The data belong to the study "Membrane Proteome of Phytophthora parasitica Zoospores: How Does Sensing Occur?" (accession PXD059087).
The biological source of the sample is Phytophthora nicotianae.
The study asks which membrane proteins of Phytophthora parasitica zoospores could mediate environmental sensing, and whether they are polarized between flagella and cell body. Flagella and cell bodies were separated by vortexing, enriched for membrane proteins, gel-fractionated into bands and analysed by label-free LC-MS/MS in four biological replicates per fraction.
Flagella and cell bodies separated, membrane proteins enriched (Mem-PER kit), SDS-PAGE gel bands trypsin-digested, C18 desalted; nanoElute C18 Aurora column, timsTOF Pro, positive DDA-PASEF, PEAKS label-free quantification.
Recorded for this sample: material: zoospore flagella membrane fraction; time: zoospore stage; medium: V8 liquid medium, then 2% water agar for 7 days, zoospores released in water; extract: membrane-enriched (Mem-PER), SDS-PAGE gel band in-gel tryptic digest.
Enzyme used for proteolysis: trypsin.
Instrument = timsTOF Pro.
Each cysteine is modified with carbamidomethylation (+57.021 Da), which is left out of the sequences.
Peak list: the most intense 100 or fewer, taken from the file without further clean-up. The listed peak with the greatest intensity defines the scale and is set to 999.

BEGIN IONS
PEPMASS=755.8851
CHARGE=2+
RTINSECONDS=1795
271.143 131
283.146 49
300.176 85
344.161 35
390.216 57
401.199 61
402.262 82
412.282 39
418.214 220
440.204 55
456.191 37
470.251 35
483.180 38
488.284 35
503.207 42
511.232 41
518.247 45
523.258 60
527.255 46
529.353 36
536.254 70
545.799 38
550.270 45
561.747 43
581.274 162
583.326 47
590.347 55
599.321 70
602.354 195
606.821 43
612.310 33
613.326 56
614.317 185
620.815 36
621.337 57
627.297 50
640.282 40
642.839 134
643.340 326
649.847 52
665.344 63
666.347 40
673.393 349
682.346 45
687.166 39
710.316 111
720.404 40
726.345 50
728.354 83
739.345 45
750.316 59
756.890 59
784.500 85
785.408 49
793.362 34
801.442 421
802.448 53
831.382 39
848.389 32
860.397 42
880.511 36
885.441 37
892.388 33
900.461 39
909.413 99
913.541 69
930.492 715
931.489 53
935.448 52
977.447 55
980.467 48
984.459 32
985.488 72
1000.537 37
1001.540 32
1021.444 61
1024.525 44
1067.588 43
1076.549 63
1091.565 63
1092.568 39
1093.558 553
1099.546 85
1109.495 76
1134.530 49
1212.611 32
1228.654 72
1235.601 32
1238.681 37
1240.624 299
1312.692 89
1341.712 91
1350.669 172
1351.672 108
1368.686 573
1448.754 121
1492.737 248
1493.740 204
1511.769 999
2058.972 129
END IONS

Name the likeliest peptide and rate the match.
AAQFYQ(+0.98)QAAEALAK [99%]

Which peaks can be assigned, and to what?
y6 (602.354), y7 +A (673.393), y8 +Q (801.442), y9 +Q(+0.98) (930.492), y10 +Y (1093.558), y11 +F (1240.624), y11++ (620.815), y12 +Q (1368.686), b3 +AAQ (271.143), b4 +F (418.214), b5 +Y (581.274), b6 +Q(+0.98) (710.316), b8 +QA (909.413), b10 +AE (1109.495), y12-H2O (1350.669), b8-NH3 (892.388), a4 (390.216), y8 iso1 (802.448), y9 iso1 (931.489), y12-H2O iso1 (1351.672)

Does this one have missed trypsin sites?
Zero.

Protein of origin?
Alpha-soluble NSF attachment protein (AM587_10001941, W2NE90), residues 76 to 89 (shared; other genes: 1).